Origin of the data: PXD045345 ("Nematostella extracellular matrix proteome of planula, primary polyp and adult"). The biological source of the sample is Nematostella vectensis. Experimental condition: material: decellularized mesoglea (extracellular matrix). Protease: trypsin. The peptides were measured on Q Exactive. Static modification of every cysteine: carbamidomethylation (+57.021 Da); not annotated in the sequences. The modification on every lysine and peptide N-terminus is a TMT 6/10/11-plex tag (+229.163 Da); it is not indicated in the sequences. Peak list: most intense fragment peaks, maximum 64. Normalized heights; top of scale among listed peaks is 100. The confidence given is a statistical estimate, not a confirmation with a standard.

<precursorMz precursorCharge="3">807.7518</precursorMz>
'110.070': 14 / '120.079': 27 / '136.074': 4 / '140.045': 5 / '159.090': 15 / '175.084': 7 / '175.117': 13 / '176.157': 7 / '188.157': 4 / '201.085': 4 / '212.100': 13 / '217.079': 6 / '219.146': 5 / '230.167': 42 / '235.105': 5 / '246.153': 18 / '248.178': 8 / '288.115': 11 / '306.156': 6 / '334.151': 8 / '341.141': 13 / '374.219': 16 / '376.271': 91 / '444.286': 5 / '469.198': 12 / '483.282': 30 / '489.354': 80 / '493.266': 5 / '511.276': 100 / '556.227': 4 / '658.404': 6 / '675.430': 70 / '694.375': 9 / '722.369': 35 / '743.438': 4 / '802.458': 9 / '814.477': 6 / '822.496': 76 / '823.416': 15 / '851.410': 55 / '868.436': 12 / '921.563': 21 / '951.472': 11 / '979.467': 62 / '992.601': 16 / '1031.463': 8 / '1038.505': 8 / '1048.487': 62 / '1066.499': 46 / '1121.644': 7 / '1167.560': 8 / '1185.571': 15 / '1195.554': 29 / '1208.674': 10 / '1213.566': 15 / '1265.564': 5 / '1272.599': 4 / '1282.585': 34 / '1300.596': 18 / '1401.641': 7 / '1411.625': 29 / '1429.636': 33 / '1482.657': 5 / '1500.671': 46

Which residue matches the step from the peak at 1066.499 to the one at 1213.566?
It works out to 147.067, which fits phenylalanine (F) (residue mass 147.068).

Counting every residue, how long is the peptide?
The peptide is 17 residues long.

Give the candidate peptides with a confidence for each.
GSHPNEQSFSEAVFWLK
Confidence in the match: 99%
Also possible: -

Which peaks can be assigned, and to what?
110.070 immonium H | 120.079 immonium F | 159.090 immonium W | 201.085 internal EA | 212.100 internal PN | 217.079 internal SE | 230.167 tag ion | 235.105 internal SF | 288.115 internal SEA | 306.156 internal FW-28 | 334.151 internal FW | 341.141 internal PNE | 374.219 b2 | 376.271 y1 | 469.198 internal PNEQ | 483.282 a3 | 489.354 y2 | 493.266 b3-18 | 511.276 b3 | 556.227 internal PNEQS | 658.404 y3-17 | 675.430 y3 | 694.375 a5 | 722.369 b5 | 822.496 y4 | 823.416 a6 | 851.410 b6 | 921.563 y5 | 951.472 a7 | 979.467 b7 | 992.601 y6 | 1038.505 a8 | 1048.487 b8-18 | 1066.499 b8 | 1121.644 y7 | 1185.571 a9 | 1195.554 b9-18 | 1208.674 y8 | 1213.566 b9 | 1272.599 a10 | 1282.585 b10-18 | 1300.596 b10 | 1401.641 a11 | 1411.625 b11-18 | 1429.636 b11 | 1482.657 b12-18 | 1500.671 b12

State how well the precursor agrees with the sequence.
The deviation from the calculated m/z of 807.7583 is -8.0 ppm.

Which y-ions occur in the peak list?
y1, y2, y3, y4, y5, y6, y7 and y8.

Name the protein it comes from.
Uncharacterized protein (NEMVEDRAFT_v1g245614, A7SJ78), residues 75 to 91.

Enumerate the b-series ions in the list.
b2, b3, b5, b6, b7, b8, b9, b10, b11 and b12.